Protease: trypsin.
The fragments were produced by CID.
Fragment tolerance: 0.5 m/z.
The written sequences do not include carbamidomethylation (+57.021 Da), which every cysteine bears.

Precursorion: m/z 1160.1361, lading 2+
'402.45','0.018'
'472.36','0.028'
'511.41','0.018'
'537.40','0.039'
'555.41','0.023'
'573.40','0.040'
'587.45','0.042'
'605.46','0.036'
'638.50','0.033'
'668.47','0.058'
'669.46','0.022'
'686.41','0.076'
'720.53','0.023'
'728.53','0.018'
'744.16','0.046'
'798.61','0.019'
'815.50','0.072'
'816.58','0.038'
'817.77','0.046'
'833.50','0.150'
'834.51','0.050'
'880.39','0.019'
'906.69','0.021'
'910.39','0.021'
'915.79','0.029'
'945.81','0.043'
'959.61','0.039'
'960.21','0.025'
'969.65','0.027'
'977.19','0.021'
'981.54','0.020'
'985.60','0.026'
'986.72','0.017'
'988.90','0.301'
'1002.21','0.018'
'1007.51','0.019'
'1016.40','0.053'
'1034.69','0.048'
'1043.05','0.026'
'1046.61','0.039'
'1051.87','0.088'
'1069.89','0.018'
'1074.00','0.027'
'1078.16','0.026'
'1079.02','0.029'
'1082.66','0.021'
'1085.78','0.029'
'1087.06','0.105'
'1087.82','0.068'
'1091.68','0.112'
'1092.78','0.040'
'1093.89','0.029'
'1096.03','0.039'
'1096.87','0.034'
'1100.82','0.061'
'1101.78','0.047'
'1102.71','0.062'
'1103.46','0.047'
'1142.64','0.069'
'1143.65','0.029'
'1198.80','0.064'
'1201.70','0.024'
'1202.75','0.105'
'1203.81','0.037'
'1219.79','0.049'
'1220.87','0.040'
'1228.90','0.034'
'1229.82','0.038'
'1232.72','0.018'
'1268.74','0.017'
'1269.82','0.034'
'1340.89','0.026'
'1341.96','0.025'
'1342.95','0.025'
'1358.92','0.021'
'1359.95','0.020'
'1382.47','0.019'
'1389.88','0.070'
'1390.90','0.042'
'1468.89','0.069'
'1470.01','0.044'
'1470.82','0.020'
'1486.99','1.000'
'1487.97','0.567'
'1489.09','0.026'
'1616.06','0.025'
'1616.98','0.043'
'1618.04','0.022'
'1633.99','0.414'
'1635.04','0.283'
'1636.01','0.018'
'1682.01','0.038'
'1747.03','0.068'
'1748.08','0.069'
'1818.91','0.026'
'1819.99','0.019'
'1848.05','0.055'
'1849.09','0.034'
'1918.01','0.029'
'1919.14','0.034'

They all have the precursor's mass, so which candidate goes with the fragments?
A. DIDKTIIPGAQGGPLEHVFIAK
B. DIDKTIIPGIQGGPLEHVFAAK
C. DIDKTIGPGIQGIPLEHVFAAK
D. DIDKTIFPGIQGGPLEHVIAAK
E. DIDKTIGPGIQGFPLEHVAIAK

D, which is DIDKTIFPGIQGGPLEHVIAAK.

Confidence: 0.99
What each peak is: {"y15": 1486.99, "y15 M+1": 1487.97, "y16": 1633.99, "y19++": 988.90, "y16 M+1": 1635.04, "b7": 833.50, "y11": 1091.68, "b21++": 1087.06, "y12-NH3": 1202.75, "b20++": 1051.87, "b6": 686.41, "b7-H2O": 815.50, "y14": 1389.88, "y15-H2O": 1468.89, "y17 M+1": 1748.08, "y17": 1747.03, "y21++": 1102.71, "b6-H2O": 668.47, "y18": 1848.05, "b7 M+1": 834.51, "y12": 1219.79, "y10": 1034.69, "y15-H2O M+1": 1470.01, "y16-NH3": 1616.98, "y14 M+1": 1390.90, "y12 M+1": 1220.87, "y11 M+1": 1092.78, "b5": 573.40, "b16": 1682.01, "y12-NH3 M+1": 1203.81, "b18 M+1": 1919.14, "y18 M+1": 1849.09, "y6": 638.50, "b18": 1918.01, "b4": 472.36, "b9-H2O": 969.65, "b17": 1818.91, "y12-H2O": 1201.70, "b5-H2O": 555.41, "y16-NH3 M+1": 1618.04, "b10-H2O": 1082.66, "b17 M+1": 1819.99, "b12-NH3": 1268.74}